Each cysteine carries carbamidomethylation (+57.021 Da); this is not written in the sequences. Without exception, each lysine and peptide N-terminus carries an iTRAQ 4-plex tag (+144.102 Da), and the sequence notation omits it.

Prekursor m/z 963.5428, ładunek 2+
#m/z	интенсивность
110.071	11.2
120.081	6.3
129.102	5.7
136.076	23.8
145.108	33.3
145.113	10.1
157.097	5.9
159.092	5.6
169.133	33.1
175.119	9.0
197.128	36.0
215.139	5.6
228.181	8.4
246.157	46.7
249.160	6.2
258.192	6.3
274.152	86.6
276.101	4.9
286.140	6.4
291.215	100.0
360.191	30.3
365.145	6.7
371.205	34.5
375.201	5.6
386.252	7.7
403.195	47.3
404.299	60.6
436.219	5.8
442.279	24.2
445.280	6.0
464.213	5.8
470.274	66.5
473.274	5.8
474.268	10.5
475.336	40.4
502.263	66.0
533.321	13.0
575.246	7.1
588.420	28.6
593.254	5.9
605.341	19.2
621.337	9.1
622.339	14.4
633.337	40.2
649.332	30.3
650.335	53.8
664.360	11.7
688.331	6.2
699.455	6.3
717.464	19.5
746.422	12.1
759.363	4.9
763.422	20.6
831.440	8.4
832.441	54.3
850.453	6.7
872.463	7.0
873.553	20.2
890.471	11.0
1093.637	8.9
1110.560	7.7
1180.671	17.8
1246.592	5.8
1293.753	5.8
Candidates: {"EPVYLSGYGVELAIK": "confident"}
Molecular formula: C85[13C]6H144N18[15N]2O25
Calculated mass: 1925.0754 Da
Precursor error: -2.2 ppm
Intensity explained: 64%
Backbone bonds with an ion: 14 of 14
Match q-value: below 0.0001
Protein match: UDP-glucose:glycoprotein glucosyltransferase 1 (Uggt1, Q6P5E4)
Location: 237-251
Taxon: Mus musculus
Order not shown by the fragments: none
Marked peaks: 291.215 is y1, 274.152 is b1, 470.274 is b3, 404.299 is y2, 246.157 is a1, 475.336 is y3, 633.337 is b4, 197.128 is PV internal, 371.205 is b2, 145.108 is cleaved tag, 169.133 is PV-28 internal, 360.191 is PVY internal, 588.420 is y4, 442.279 is a3, 136.076 is immonium Y, 873.553 is y7, 717.464 is y5, 605.341 is a4, 1180.671 is y10, 746.422 is b5, 890.471 is b7, 1093.637 is y9, 1110.560 is b9, 872.463 is b7-18, 365.145 is SGYG internal, 286.140 is GVE internal, 699.455 is y5-18, 157.097 is GV internal, 1293.753 is y11, 473.274 is PVYL internal, 129.102 is GV-28 internal

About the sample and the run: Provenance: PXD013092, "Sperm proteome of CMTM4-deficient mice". In terms of species, the sample is from Mus musculus. Recorded for this sample: material: sperm; itraq mix: Cmtm4 knockout and wild type. Protease used: trypsin. Mass spectrometer used: Q Exactive.